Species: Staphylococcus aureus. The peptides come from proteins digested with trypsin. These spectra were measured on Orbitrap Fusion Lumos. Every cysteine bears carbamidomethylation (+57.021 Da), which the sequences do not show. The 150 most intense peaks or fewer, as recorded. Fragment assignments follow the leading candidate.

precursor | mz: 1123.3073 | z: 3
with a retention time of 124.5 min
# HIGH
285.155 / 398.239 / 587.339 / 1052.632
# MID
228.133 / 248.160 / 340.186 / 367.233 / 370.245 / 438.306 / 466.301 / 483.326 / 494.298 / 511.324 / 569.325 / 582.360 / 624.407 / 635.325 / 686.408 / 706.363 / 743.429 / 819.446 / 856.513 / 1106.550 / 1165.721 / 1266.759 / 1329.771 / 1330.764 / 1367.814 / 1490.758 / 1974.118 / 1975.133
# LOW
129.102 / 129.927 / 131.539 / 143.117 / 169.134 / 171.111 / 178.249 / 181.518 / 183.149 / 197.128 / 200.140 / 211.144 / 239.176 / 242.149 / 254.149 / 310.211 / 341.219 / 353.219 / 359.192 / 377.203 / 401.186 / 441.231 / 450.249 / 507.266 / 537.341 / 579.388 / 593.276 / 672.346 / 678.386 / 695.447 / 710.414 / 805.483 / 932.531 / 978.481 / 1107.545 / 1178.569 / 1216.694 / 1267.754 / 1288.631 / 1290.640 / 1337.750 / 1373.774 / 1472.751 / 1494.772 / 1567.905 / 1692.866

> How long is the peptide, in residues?
It has 35 residues.

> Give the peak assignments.
248.160 -> y2, 377.203 -> y3, 587.339 -> y5, 686.408 -> y6, 743.429 -> y7, 856.513 -> y8, 1052.632 -> y10, 1165.721 -> y11, 1266.759 -> y12, 1367.814 -> y13, 171.111 -> b2, 285.155 -> b3, 398.239 -> b4, 511.324 -> b5, 624.407 -> b6, 695.447 -> b7, 1329.771 -> b15, 129.102 -> y1-H2O, 359.192 -> y3-H2O, 569.325 -> y5-H2O, 1975.133 -> y20-CH4SO, 494.298 -> b5-NH3, 143.117 -> a2, 370.245 -> a4, 483.326 -> a5, 169.134 -> internal PV-CO, 183.149 -> internal LP-CO, 197.128 -> internal PV, 200.140 -> internal IN-CO, 211.144 -> internal LP, 228.133 -> internal IN, 242.149 -> internal IAG, 254.149 -> internal GVP, 310.211 -> internal LPV, 340.186 -> internal PIE, 341.219 -> internal INI, 367.233 -> internal PVIG, 401.186 -> internal PGM(+15.99)V, 441.231 -> internal PIET, 466.301 -> internal PVIGV, 1267.754 -> y12 iso1, 1330.764 -> b15 iso1

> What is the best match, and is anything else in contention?
GINIIIAGAGGAAHLPGM(+15.99)VASLTTLPVIGVPIETK (confident)